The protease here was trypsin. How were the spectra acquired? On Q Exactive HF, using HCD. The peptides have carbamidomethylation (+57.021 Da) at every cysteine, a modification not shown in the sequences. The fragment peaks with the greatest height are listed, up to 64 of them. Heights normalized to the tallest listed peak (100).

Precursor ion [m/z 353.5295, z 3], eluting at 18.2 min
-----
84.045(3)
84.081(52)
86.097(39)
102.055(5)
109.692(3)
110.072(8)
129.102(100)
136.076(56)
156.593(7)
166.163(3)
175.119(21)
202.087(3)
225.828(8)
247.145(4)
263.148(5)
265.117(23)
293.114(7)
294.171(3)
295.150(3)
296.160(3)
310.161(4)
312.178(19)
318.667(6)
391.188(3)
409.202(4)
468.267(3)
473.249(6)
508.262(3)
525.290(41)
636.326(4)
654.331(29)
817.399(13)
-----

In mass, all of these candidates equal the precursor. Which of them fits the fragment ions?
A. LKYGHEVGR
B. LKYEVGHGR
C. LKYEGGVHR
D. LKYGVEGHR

Selected: C, LKYEGGVHR. Matched b and y ions by option: 5 for A, 7 for B, 11 for C and 7 for D.

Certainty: 99%
Fragment assignments: 175.119 -> y1 | 312.178 -> y2 | 156.593 -> y2(2+) | 468.267 -> y4 | 525.290 -> y5 | 263.148 -> y5(2+) | 654.331 -> y6 | 817.399 -> y7 | 409.202 -> y7(2+) | 473.249 -> y8(2+) | 296.160 -> b5(2+) | 295.150 -> y2-17 | 508.262 -> y5-17 | 636.326 -> y6-18 | 318.667 -> y6-18(2+) | 265.117 -> int. YE-28 | 293.114 -> int. YE | 84.045 -> immonium E-18 | 84.081 -> immonium K-17 | 86.097 -> immonium L/I | 102.055 -> immonium E | 110.072 -> immonium H | 136.076 -> immonium Y